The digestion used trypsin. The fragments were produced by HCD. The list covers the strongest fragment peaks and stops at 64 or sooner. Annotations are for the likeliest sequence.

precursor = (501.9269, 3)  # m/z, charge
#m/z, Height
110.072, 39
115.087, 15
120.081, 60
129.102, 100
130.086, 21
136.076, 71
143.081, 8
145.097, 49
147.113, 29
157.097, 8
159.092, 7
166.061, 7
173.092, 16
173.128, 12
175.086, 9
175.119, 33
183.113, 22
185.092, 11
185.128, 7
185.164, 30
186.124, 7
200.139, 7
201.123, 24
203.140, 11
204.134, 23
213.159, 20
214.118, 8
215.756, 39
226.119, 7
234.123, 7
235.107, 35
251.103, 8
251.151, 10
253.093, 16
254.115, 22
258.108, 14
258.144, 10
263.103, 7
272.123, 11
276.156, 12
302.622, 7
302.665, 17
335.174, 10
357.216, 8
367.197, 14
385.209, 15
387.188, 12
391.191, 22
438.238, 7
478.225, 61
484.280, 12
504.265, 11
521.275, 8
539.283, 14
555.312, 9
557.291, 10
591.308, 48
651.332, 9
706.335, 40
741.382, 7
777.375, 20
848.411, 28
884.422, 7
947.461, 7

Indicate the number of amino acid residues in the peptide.
It contains 15 residues.

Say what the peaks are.
175.119 is y1; 391.191 is y3; 478.225 is y4; 591.308 is y5; 706.335 is y6; 777.375 is y7; 848.411 is y8; 173.092 is b2; 557.291 is b6; 539.283 is b6-H2O; 145.097 is a2; 254.115 is internal-PSS-H2O; 258.108 is internal-AAD; 272.123 is internal-PSS; 385.209 is internal-PSSL; 387.188 is internal-ADLS; 555.312 is internal-PSSLVA

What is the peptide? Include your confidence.
* TAPSSLVAADLSSER, 99%

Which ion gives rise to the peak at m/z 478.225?
That peak, m/z 478.225, is y4: the last 4 residues (SSER), charge 1+.